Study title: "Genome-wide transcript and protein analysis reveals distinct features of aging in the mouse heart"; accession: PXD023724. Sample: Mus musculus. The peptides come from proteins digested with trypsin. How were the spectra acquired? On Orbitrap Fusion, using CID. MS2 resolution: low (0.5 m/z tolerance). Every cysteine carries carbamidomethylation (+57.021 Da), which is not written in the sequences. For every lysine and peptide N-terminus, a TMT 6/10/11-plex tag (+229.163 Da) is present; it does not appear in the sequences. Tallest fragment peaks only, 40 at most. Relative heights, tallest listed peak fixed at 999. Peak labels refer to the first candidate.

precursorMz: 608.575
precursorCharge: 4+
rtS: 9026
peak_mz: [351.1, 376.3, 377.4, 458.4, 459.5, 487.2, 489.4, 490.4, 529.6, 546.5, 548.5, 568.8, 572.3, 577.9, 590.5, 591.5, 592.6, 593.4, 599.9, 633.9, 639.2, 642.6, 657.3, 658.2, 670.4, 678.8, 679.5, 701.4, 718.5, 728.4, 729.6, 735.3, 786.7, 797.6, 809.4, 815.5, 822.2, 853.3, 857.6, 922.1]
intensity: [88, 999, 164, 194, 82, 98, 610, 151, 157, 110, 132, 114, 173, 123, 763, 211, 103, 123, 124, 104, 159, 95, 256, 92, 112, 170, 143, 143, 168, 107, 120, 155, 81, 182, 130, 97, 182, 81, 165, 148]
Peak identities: 376.3: y1, 377.4: y1 M+1, 458.4: b2, 459.5: b2 M+1, 489.4: y2, 490.4: y2 M+1, 590.5: y3, 591.5: y3 M+1, 657.3: b4, 658.2: b4 M+1, 678.8: y10^2, 701.4: y4-NH3, 718.5: y4, 728.4: b5, 735.3: y11^2, 786.7: b12^2, 815.5: b6, 822.2: b13^2, 857.6: b14^2
Likeliest peptide: LDAQASFLSEELAAQTIK + a calcium ion in place of two protons (+37.947 Da) (site open)
Est. probability: 0.90
Protein match: Inter-alpha-trypsin inhibitor heavy chain H1 (Itih1, Q61702)
Position in protein: 202-219